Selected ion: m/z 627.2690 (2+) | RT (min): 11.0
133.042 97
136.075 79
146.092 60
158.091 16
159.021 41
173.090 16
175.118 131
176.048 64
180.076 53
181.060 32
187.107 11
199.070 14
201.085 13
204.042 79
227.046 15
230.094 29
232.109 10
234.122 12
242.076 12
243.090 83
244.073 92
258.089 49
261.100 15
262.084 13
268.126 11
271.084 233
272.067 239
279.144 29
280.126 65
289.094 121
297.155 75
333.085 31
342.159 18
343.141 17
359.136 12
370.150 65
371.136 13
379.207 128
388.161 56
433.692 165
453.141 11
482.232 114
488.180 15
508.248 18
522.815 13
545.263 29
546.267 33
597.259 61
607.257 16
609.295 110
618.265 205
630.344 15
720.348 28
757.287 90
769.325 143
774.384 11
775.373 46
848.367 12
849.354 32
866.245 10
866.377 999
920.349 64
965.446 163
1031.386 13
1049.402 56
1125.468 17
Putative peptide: QC[+57.0215]VPC[+57.0215]TEGFR
Posterior probability: 99%
Formula: C51H80N16O17S2
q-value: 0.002
Protein match: Latent-transforming growth factor beta-binding protein 1 (LTBP1, Q14766)
Location: 1021-1030
Organism: Homo sapiens
Residues whose order the peaks leave open: G8-F9
Interpreted peaks: 133.04 [immonium C(cam)], 158.09 [y1-NH3], 175.12 [y1], 230.09 [internal PC[+57.0215]-CO], 244.07 [internal C[+57.0215]T-H2O], 258.09 [internal PC[+57.0215]], 261.10 [a2], 262.08 [internal C[+57.0215]T], 271.08 [b2-H2O], 272.07 [b2-NH3], 289.09 [b2], 359.14 [internal PC[+57.0215]T], 370.15 [b3-H2O], 371.14 [b3-NH3], 379.21 [y3], 388.16 [b3], 433.69 [y7++], 488.18 [internal PC[+57.0215]TE], 508.25 [y4], 609.30 [y5], 618.27 [precursor-H2O++], 769.33 [y6], 848.37 [y7-H2O], 849.35 [y7-NH3], 866.38 [y7], 965.45 [y8], 1125.47 [y9]

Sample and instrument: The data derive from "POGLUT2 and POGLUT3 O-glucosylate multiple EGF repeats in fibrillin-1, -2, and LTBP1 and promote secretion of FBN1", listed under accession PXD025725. Taxonomy: Homo sapiens. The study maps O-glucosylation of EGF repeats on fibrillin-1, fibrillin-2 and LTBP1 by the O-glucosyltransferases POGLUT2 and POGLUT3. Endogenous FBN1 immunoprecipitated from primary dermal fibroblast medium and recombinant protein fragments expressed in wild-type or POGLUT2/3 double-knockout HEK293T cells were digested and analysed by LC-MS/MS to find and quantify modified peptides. Sample details: strain: HEK293T; material: recombinant protein purified from conditioned medium; genotype: wild type; protein: LTBP1. The sample was digested using trypsin. Setup: Q Exactive, HCD.